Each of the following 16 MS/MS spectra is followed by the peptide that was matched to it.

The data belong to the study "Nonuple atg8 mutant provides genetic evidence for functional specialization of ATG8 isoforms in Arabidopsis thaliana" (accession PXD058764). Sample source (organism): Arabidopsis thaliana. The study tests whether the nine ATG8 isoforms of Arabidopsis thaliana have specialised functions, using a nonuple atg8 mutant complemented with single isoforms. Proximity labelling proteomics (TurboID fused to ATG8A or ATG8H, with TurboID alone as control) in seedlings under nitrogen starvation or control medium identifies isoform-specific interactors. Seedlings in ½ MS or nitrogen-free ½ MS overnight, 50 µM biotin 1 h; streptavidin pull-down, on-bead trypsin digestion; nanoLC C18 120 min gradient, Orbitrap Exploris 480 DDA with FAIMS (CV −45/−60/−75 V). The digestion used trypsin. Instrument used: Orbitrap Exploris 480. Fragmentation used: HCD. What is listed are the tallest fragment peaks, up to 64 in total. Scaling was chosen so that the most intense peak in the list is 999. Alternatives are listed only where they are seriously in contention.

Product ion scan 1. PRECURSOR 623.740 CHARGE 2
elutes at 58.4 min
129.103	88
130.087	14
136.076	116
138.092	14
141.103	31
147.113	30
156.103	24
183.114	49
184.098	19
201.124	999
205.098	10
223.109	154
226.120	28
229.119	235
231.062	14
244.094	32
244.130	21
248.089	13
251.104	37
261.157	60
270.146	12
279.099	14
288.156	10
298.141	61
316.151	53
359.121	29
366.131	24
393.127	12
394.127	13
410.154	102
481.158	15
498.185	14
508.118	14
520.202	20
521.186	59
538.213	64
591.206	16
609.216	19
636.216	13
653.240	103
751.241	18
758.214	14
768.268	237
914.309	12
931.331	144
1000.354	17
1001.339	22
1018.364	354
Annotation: 129.103 [y1-18], 130.087 [y1-17], 136.076 [Imm-Y], 147.113 [y1], 201.124 [a2], 223.109 [internal SY-28], 229.119 [b2], 231.062 [internal DD], 244.094 [internal DQ], 244.130 [y2-17], 251.104 [internal SY], 261.157 [y2], 279.099 [internal YD], 288.156 [a3], 298.141 [b3-18], 316.151 [b3], 359.121 [internal DDQ], 366.131 [internal SYD], 393.127 [y3-17], 394.127 [internal YDD], 410.154 [y3], 481.158 [internal SYDD], 508.118 [internal DDQC(mmts)], 520.202 [y4-18], 521.186 [y4-17], 538.213 [y4], 636.216 [y5-17], 653.240 [y5], 751.241 [y6-17], 768.268 [y6], 914.309 [y7-17], 931.331 [y7], 1000.354 [y8-18], 1001.339 [y8-17], 1018.364 [y8]
Candidate sequences:
* DLSYDDQC(mmts)NK | secure, 99%
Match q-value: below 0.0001
Order not shown by the fragments: D1-L2

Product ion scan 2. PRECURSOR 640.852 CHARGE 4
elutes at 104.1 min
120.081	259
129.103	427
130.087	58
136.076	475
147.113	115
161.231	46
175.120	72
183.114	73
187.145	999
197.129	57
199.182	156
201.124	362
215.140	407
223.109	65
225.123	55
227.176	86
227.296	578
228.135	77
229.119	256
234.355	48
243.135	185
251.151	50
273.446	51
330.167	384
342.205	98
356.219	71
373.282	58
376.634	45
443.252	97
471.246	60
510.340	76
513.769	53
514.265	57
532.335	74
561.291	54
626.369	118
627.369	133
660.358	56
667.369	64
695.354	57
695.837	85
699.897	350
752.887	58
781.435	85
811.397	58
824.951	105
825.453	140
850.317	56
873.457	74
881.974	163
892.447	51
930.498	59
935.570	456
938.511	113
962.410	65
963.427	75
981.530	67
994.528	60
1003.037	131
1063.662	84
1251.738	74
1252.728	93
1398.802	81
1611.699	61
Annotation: 120.081 [Imm-F], 129.103 [y1-18], 130.087 [y1-17], 136.076 [Imm-Y], 147.113 [y1], 187.145 [y3^2+], 197.129 [b2-18], 199.182 [internal LL-28], 201.124 [internal LD-28], 215.140 [b2], 225.123 [internal LE-18], 227.176 [internal LL], 228.135 [internal LN], 229.119 [internal LD], 243.135 [internal LE], 251.151 [internal HL], 330.167 [b3], 342.205 [internal LDL], 356.219 [internal LLE], 373.282 [y3], 443.252 [b4], 471.246 [internal DLLE], 510.340 [y4], 532.335 [y9^2+], 626.369 [y11^2+], 667.369 [b6-18], 699.897 [y12^2+], 781.435 [y13^2+], 824.951 [y14^2+], 825.453 [y14^2+ isotope], 873.457 [y15-17^2+], 881.974 [y15^2+], 935.570 [y8], 938.511 [y16^2+], 981.530 [b9-18], 994.528 [y17-17^2+], 1003.037 [y17^2+], 1063.662 [y9], 1251.738 [y11], 1398.802 [y12]
Candidate sequences:
* TLDLLELNSYFGMKPTQVHLLK | secure, 99%
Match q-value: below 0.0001
Order not shown by the fragments: T1-L2, G12-M13, P15-V18

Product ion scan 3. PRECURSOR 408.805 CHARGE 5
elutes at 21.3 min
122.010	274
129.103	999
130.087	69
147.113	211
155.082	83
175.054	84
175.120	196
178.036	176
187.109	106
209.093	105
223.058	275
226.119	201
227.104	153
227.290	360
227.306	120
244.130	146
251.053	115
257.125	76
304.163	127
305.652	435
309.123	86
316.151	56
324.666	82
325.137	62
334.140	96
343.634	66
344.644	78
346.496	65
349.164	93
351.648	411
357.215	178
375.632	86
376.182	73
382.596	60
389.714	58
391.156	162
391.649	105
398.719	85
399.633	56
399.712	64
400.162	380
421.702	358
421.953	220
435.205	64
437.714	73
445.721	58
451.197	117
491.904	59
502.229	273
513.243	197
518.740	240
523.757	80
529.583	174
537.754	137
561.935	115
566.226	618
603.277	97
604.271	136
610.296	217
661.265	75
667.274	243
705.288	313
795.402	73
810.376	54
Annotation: 129.103 [y1-18], 130.087 [y1-17], 147.113 [y1], 226.119 [b2-18], 227.104 [b2-17], 244.130 [b2], 257.125 [y4^2+], 305.652 [y5^2+], 349.164 [internal PHN], 357.215 [b3], 376.182 [y3], 513.243 [y4], 518.740 [y9^2+], 529.583 [y15^3+], 561.935 [y16^3+], 610.296 [y5], 810.376 [y7]
Candidate sequences:
* DKLPGGHNGKPEAEPHNDK | secure, 99%
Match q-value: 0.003
Order not shown by the fragments: D1-K2, G5-K10, P11-E12, A13-E14, N17-D18

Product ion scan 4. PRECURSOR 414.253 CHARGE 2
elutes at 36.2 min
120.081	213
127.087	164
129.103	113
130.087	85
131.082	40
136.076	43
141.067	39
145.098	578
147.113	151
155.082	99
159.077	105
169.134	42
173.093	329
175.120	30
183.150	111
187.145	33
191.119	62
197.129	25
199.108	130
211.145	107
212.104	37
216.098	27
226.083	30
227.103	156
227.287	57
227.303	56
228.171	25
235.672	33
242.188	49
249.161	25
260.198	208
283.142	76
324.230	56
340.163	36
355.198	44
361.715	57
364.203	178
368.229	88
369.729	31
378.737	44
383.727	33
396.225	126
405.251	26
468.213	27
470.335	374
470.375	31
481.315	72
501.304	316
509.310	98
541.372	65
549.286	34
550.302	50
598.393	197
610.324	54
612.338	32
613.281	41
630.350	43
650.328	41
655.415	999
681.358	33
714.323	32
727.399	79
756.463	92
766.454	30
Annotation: 129.103 [y1-18], 130.087 [y1-17], 131.082 [internal TG-28], 141.067 [internal TG-18], 145.098 [a2], 147.113 [y1], 155.082 [b2-18], 159.077 [internal TG], 173.093 [b2], 183.150 [internal PI-28], 211.145 [internal PI], 212.104 [b3-18], 216.098 [internal TGG], 235.672 [y4^2+], 242.188 [y2-18], 260.198 [y2], 283.142 [internal GGAP], 324.230 [internal PIL], 340.163 [b5-18], 369.729 [y8-18^2+], 378.737 [y8^2+], 405.251 [precursor-18^2+], 470.335 [y4], 541.372 [y5], 550.302 [b7-18], 598.393 [y6], 655.415 [y7], 756.463 [y8]
Candidate sequences:
* ATGGAPILK | secure, 99%
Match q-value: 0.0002
Order not shown by the fragments: P6-I7

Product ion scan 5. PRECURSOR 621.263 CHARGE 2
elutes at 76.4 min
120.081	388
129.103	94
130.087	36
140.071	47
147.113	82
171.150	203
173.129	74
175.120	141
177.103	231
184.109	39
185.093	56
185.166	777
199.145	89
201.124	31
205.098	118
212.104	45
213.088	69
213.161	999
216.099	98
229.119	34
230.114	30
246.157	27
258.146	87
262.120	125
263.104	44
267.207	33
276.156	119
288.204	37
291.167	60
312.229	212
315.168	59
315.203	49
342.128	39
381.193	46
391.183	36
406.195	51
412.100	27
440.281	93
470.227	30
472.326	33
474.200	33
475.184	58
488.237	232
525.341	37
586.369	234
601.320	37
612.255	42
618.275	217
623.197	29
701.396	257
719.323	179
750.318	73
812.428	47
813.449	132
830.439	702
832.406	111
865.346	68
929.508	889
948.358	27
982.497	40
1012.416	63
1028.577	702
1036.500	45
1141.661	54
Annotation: 120.081 [Imm-F], 129.103 [y1-18], 130.087 [y1-17], 147.113 [y1], 212.104 [b2-18], 213.088 [b2-17], 230.114 [b2], 258.146 [y2-18], 276.156 [y2], 391.183 [y3], 470.227 [y4-18], 474.200 [b4-18], 475.184 [b4-17], 488.237 [y4], 601.320 [y5], 612.255 [precursor-18^2+], 623.197 [b5-18], 750.318 [y6], 865.346 [y7], 948.358 [b8-18], 1012.416 [y8]
Candidate sequences:
* QTFDC(mmts)LPDEK | secure, 99%
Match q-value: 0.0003
Order not shown by the fragments: Q1-T2

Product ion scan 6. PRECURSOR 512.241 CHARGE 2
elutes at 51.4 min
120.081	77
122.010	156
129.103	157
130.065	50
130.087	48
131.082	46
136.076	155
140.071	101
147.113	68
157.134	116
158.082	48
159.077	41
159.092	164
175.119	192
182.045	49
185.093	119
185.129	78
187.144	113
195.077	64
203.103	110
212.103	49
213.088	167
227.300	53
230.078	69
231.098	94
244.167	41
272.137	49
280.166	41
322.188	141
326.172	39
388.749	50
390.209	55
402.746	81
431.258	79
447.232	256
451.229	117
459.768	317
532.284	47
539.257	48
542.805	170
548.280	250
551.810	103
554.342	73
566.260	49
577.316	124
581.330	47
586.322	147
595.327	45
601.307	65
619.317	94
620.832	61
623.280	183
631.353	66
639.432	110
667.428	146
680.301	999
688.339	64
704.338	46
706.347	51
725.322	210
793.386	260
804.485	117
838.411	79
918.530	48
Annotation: 120.081 [Imm-F], 175.119 [y1], 203.103 [a2], 213.088 [b2-18], 230.078 [internal GGD], 231.098 [b2], 322.188 [y2], 326.172 [b3-18], 451.229 [y3], 566.260 [y4], 623.280 [y5], 680.301 [y6], 793.386 [y7]
Candidate sequences:
* ETIGGDEFR | secure, 99%
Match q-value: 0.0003
Order not shown by the fragments: E1-T2

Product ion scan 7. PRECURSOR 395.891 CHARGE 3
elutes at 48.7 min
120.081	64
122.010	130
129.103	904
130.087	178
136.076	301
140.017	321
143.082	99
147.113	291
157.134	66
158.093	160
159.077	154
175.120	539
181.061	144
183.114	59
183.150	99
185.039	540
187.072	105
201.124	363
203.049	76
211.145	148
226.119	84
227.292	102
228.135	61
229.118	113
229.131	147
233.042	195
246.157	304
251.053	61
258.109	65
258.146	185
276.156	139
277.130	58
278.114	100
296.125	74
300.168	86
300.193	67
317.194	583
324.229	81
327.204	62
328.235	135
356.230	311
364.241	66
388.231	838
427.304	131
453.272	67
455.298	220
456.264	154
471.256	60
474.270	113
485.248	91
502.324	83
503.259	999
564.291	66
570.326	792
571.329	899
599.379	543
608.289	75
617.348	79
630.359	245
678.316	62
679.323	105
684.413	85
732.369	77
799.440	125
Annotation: 158.093 [y1-17], 175.120 [y1], 226.119 [b3-17], 228.135 [internal GGL], 229.131 [y2-17], 246.157 [y2], 258.109 [internal DAA], 300.168 [y3-17], 317.194 [y3], 327.204 [internal GGLV], 328.235 [a4], 356.230 [b4], 388.231 [y4], 427.304 [a5], 455.298 [b5], 485.248 [y5-18], 503.259 [y5], 570.326 [b6]
Candidate sequences:
* KGGLVDIDAAAR | secure, 99%
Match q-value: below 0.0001
Order not shown by the fragments: K1-L4

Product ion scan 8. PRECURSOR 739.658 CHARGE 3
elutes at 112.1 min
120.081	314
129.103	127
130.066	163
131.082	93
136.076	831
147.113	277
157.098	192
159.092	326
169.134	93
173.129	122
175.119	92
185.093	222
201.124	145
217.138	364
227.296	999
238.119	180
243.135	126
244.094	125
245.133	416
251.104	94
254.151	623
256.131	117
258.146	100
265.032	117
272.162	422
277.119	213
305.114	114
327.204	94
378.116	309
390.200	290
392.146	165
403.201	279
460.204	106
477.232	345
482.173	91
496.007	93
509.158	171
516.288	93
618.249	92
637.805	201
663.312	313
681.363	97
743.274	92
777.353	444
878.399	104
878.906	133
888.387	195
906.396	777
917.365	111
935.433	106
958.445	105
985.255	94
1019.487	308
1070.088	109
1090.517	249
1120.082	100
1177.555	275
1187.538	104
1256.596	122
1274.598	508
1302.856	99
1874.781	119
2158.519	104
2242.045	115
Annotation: 129.103 [y1-18], 130.066 [y2-17^2+], 131.082 [a2], 136.076 [Imm-Y], 147.113 [y1], 157.098 [internal PS-28], 159.092 [Imm-W], 173.129 [internal SI-28], 185.093 [internal PS], 201.124 [internal SI], 217.138 [internal IM-28], 238.119 [internal PSA-18], 243.135 [internal IE], 244.094 [internal EN], 245.133 [internal IM], 254.151 [b3-18], 256.131 [internal PSA], 258.146 [y2-18], 265.032 [internal C(mmts)D], 272.162 [b3], 378.116 [internal IC(mmts)D], 390.200 [y3], 403.201 [b4], 460.204 [y4-17], 477.232 [y4], 509.158 [internal MIC(mmts)D], 516.288 [b5], 637.805 [y11^2+], 663.312 [y5], 777.353 [y6], 888.387 [y7-18], 906.396 [y7], 1019.487 [y8], 1090.517 [y9], 1177.555 [y10], 1256.596 [y11-18], 1274.598 [y11]
Candidate sequences:
* ASIMIC(mmts)DYPSAIENWSNEK | secure, 99%
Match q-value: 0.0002
Order not shown by the fragments: A1-I3, C6-Y8, N17-E18

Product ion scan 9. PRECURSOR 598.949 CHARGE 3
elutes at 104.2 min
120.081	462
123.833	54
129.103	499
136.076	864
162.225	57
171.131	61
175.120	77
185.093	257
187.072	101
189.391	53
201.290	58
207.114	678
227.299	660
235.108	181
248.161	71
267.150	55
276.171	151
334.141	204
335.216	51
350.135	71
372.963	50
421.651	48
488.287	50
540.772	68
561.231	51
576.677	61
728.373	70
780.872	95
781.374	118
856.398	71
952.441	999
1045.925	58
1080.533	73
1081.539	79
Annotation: 120.081 [Imm-F], 136.076 [Imm-Y], 175.120 [y1], 187.072 [internal GE], 207.114 [a2], 235.108 [b2], 276.171 [internal FK], 334.141 [internal GEF], 350.135 [internal YGE], 488.287 [y4], 540.772 [y9^2+], 780.872 [y13^2+], 781.374 [y13^2+ isotope], 952.441 [y8], 1080.533 [y9], 1081.539 [y9 isotope]
Candidate sequences:
* AYGEFFKPC(mmts)AFLAER | probable, 90%
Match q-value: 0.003
Order not shown by the fragments: A1-Y2, G3-F6, P8-F11, L12-E14

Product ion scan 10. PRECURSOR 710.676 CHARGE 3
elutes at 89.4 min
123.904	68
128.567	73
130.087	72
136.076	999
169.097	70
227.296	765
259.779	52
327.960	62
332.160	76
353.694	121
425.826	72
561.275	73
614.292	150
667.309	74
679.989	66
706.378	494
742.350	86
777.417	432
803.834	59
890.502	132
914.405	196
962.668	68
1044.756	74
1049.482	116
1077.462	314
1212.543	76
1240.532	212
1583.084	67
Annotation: 130.087 [y1-17], 136.076 [Imm-Y], 169.097 [internal AP], 332.160 [internal PSF], 353.694 [y6^2+], 614.292 [b5], 706.378 [y6], 742.350 [b6], 777.417 [y7], 890.502 [y8], 914.405 [b8], 1077.462 [b9], 1212.543 [a10], 1240.532 [b10]
Candidate sequences:
* SFEHLQGDYYIAPSFLDK | probable, 90%
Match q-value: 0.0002
Order not shown by the fragments: S1-L5, G7-D8, P13-K18

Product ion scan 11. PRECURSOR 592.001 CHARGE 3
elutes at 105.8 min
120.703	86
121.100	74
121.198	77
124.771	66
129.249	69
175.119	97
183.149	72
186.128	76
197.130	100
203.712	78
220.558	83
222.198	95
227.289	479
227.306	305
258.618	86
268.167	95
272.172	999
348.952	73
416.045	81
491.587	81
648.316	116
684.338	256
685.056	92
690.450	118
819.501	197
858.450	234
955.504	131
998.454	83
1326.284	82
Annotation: 175.119 [y1], 183.149 [a2], 197.130 [internal PV], 268.167 [internal PVA], 272.172 [y2], 648.316 [y5], 684.338 [internal PPLFND], 690.450 [b7], 819.501 [b8], 858.450 [y7], 955.504 [y8]
Candidate sequences:
* LPVPVALEPPLFNDPR | probable, 90%
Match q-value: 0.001
Order not shown by the fragments: L1-L7, P10-L11, F12-D14

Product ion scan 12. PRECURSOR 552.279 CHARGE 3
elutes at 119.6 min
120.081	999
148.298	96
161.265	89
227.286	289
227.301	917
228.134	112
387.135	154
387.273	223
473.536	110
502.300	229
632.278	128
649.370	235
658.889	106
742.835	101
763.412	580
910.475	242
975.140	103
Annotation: 120.081 [Imm-F], 228.134 [internal LN], 387.135 [b4-18], 387.273 [y3], 502.300 [y4], 632.278 [b6], 649.370 [y5], 763.412 [y6], 910.475 [y7]
Candidate sequences:
* ESMGLNLFNFDVIR | probable, 90%
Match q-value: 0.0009
Protein's organism: Arabidopsis thaliana
Order not shown by the fragments: E1-N6, V12-R14

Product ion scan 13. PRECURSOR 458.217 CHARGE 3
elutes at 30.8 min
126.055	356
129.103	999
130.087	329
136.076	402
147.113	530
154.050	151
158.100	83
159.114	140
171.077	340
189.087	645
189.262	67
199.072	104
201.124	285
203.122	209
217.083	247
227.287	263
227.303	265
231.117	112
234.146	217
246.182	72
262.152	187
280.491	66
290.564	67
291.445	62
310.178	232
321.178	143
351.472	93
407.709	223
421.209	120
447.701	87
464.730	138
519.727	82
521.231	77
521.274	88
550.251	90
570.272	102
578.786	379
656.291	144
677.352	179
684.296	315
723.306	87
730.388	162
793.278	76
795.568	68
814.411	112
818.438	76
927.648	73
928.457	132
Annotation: 129.103 [y1-18], 130.087 [y1-17], 147.113 [y1], 189.087 [a2], 199.072 [b2-18], 217.083 [b2], 234.146 [y2], 321.178 [y3], 407.709 [y7^2+], 464.730 [y8^2+], 521.274 [y9^2+], 570.272 [y10-17^2+], 578.786 [y10^2+], 677.352 [y6], 814.411 [y7], 928.457 [y8]
Candidate sequences:
* SEDLNHDQLSSK | secure, 99%
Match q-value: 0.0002
Order not shown by the fragments: S1-E2, D7-L9

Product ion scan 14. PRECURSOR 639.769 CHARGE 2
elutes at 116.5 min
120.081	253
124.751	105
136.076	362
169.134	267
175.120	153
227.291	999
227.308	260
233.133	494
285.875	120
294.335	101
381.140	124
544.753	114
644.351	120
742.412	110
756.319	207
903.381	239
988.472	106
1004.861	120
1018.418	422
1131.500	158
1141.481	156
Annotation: 120.081 [Imm-F], 175.120 [y1], 233.133 [a2], 381.140 [y3], 756.319 [y6], 903.381 [y7], 1018.418 [y8], 1131.500 [y9]
Candidate sequences:
* M(ox)LDFDFLC(mmts)GR | secure, 99%
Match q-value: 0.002
Order not shown by the fragments: D5-L7, C8-G9

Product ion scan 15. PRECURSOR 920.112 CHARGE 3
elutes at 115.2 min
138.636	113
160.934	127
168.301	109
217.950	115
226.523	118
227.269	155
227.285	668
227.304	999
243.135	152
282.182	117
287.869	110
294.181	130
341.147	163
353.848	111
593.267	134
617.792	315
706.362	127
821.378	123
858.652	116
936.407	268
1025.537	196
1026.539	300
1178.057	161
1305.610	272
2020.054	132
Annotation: 282.182 [internal PAL], 294.181 [y2], 593.267 [b5], 617.792 [b11^2+], 706.362 [b6], 821.378 [b7], 936.407 [b8], 1025.537 [y9], 1305.610 [b12]
Candidate sequences:
* RYSDALDDLNAAIEADPALSEAYFK | probable, 90%
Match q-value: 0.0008
Order not shown by the fragments: R1-A5, L9-A11, I13-D16, P17-Y23, F24-K25

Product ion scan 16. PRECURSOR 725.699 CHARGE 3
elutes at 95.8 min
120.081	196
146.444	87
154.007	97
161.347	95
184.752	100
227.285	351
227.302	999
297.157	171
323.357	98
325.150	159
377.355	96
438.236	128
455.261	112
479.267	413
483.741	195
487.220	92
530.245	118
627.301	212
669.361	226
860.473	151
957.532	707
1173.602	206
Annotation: 325.150 [b4-17], 438.236 [b5-17], 455.261 [b5], 479.267 [y9^2+], 627.301 [internal PSLAEE], 669.361 [b7], 860.473 [y8], 957.532 [y9], 1173.602 [y11]
Candidate sequences:
* QGGVLVDMTTSEPSLAEEIAK | probable, 90%
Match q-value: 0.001
Protein's organism: Arabidopsis thaliana
Order not shown by the fragments: Q1-L5, V6-D7, M8-T10, S11-E12, S14-K21